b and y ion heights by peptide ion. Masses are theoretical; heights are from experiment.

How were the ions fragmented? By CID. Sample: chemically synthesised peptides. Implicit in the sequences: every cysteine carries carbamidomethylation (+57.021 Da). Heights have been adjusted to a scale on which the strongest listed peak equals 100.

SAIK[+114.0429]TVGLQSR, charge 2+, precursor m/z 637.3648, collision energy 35
262.151 12 y2
272.160 5 b3
330.195 2 y6(2+)
390.210 30 y3
442.764 11 b8(2+)
501.788 74 y8(2+)
503.294 20 y4
506.793 2 b9(2+)
514.298 32 b4
558.330 97 y9(2+)
560.315 99 y5
593.849 4 y10(2+)
615.346 18 b5
659.383 45 y6
714.414 28 b6
760.431 100 y7
771.436 10 b7
884.520 18 b8
1002.569 21 y8
1012.579 13 b9
1099.611 4 b10
1115.653 2 y9

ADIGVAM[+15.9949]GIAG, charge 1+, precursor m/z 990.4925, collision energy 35
464.217 3 y5
527.282 2 b6
535.254 6 y6
634.323 1 y7
674.318 11 b7
691.344 5 y8
731.339 8 b8
804.428 6 y9
844.423 100 b9
915.460 72 b10

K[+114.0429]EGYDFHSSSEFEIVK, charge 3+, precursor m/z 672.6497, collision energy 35
246.181 3 y2
296.640 4 b4(2+)
354.153 8 b5(2+)
359.265 3 y3
372.188 13 b2
429.209 2 b3
488.308 2 y4
496.217 17 b7(2+)
539.733 13 b8(2+)
581.791 16 y10(2+)
583.249 3 b9(2+)
592.273 4 b4
626.765 2 b10(2+)
635.376 12 y5
655.325 100 y11(2+)
691.286 5 b11(2+)
707.299 54 b5
712.838 5 y12(2+)
764.419 4 y6
764.821 5 b12(2+)
794.370 4 y13(2+)
822.881 39 y14(2+)
829.342 18 b13(2+)
851.451 7 y7
854.368 11 b6
885.884 14 b14(2+)
887.402 9 y15(2+)
935.418 8 b15(2+)
938.483 17 y8
1025.515 35 y9
1162.574 2 y10

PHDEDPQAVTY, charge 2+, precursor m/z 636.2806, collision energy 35
182.081 3 y1
283.129 52 y2
382.197 5 y3
410.167 5 b7(2+)
445.686 36 b8(2+)
453.234 3 y4
479.188 4 b4
495.220 40 b9(2+)
545.744 86 b10(2+)
594.215 23 b5
678.346 19 y6
793.373 2 y7
819.327 12 b7
890.364 25 b8
989.432 100 b9
1090.480 5 b10

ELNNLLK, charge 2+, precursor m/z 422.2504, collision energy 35
147.113 100 y1
243.134 8 b2
260.197 79 y2
301.187 4 y5(2+)
373.281 55 y3
487.324 27 y4
584.304 8 b5
601.367 40 y5
697.388 7 b6

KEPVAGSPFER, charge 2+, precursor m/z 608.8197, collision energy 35
258.145 7 b2
382.190 2 y7(2+)
431.725 3 y8(2+)
451.230 2 y3
454.266 5 b4
480.251 44 y9(2+)
521.764 1 b10(2+)
525.303 8 b5
544.772 12 y10(2+)
548.283 13 y4
582.325 3 b6
635.315 8 y5
669.357 3 b7
692.336 29 y6
763.373 33 y7
862.442 4 y8
959.495 100 y9
1042.520 3 b10
1088.537 11 y10

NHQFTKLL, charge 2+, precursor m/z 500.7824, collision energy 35
245.186 24 y2
252.109 41 b2
373.281 10 y3
378.693 8 b6(2+)
380.168 12 b3
435.235 100 b7(2+)
443.761 43 y7(2+)
474.329 33 y4
527.236 10 b4
621.397 18 y5
628.284 22 b5
749.456 24 y6
756.379 37 b6
869.463 6 b7

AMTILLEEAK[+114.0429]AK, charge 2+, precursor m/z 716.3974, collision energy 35
218.150 7 y2
304.133 10 b3
417.217 13 b4
460.288 51 y3
508.293 3 y8(2+)
530.301 19 b5
531.325 46 y4
564.835 6 y9(2+)
607.826 1 b10(2+)
615.359 37 y10(2+)
643.385 23 b6
660.367 56 y5
680.879 5 y11(2+)
772.427 13 b7
789.410 100 y6
901.470 12 b8
902.494 97 y7
972.507 16 b9
1015.578 60 y8
1128.662 11 y9
1214.645 22 b10
1229.710 6 y10
1285.682 19 b11